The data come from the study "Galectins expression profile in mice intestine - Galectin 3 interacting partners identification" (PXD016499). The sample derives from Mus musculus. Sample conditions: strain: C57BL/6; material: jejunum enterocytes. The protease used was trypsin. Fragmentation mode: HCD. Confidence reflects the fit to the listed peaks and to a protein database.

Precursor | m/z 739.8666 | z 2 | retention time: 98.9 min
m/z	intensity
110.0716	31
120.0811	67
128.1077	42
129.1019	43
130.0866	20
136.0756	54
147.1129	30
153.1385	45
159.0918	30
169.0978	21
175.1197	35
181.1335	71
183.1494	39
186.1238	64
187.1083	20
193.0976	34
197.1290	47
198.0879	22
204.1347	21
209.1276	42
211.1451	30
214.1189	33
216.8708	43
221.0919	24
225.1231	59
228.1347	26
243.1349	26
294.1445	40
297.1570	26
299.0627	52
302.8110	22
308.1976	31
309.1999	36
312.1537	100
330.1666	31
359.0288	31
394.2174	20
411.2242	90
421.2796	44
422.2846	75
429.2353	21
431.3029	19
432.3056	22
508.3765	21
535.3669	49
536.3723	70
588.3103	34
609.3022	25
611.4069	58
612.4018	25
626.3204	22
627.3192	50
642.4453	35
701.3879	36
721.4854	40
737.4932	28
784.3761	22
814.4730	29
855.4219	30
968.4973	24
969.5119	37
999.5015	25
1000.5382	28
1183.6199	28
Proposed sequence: GYEEWLLNE[Carbamidomethyl]IR
How sure: weak
Other possibilities: -
Neutral mass: 1477.719 Da
Explained peaks: 175.1197 [y1], 588.3103 [y4], 701.3879 [y5], 814.4730 [y6], 1000.5382 [y7], 221.0919 [b2], 193.0976 [a2], 136.0756 [Imm-Y], 159.0918 [Imm-W]